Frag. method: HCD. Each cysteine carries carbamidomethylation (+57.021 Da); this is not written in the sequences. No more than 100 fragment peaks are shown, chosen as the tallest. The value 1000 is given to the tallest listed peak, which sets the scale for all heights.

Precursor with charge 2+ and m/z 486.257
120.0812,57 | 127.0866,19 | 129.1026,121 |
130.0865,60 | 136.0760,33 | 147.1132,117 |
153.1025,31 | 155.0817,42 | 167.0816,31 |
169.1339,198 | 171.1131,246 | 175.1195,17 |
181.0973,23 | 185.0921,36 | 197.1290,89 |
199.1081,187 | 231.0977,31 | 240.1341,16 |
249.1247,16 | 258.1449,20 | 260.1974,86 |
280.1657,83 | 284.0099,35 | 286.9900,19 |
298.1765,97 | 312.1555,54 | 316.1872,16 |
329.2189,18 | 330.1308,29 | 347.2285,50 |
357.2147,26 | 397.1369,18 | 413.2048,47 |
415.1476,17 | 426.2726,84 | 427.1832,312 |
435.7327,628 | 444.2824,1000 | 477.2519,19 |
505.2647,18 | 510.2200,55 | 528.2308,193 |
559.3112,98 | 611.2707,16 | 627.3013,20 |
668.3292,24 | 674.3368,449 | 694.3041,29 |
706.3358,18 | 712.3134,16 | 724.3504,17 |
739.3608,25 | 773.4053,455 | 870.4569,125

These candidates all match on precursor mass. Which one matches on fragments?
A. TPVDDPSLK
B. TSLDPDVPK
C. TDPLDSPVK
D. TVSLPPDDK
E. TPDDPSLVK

Candidate A: TPVDDPSLK. How many b and y ions does each candidate match? 14 for A, 3 for B, 3 for C, 3 for D and 5 for E.

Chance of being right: 99%
Assignments: 147.1132 y1, 260.1974 y2, 347.2285 y3, 444.2824 y4, 559.3112 y5, 674.3368 y6, 773.4053 y7, 870.4569 y8, 435.7327 y8(2+), 199.1081 b2, 298.1765 b3, 413.2048 b4, 528.2308 b5, 712.3134 b7, 129.1026 y1-H2O, 130.0865 y1-NH3, 329.2189 y3-H2O, 426.2726 y4-H2O, 181.0973 b2-H2O, 280.1657 b3-H2O, 510.2200 b5-H2O, 694.3041 b7-H2O, 171.1131 a2, 477.2519 precursor-H2O(2+), 167.0816 int PS-H2O, 169.1339 int PV-CO, 185.0921 int PS, 197.1290 int PV, 312.1555 int PVD, 330.1308 int VDD, 415.1476 int DDPS, 427.1832 int PVDD, 611.2707 int PVDDPS